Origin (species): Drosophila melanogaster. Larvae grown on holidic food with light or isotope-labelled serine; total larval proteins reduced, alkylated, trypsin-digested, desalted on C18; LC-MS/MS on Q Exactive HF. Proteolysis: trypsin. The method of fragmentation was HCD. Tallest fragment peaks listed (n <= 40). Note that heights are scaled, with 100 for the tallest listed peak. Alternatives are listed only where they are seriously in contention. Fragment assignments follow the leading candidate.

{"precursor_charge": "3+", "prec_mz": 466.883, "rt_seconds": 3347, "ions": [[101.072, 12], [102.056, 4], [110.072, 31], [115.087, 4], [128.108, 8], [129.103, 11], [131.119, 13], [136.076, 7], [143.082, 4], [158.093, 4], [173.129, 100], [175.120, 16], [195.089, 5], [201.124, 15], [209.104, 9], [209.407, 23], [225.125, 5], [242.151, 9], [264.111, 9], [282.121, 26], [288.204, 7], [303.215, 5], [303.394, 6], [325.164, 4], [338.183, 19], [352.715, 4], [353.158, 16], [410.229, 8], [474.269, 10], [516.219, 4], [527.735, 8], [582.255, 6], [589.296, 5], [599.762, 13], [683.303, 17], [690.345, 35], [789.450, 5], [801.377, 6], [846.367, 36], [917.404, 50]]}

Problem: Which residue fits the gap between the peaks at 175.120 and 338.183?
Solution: The gap equals 163.063 and corresponds to tyrosine (Y), which has a residue mass of 163.063.

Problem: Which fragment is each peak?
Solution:
102.06  imm E
110.07  imm H
136.08  imm Y
158.09  y1-NH3
173.13  a2
175.12  y1
195.09  int(GH)
201.12  b2
209.10  int(HA)
264.11  int(SGH-H2O)
282.12  int(SGH)
338.18  y2
353.16  int(SGHA)
527.74  y8²⁺
582.26  y4
599.76  y10²⁺
683.30  y5
846.37  y6
917.40  y7

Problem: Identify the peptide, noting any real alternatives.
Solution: TVSGHAYTDEYR, 0.99

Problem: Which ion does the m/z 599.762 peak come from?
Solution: The ion y10²⁺ accounts for m/z 599.762: the last 10 residues (SGHAYTDEYR), charge 2+.

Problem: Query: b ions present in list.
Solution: b2.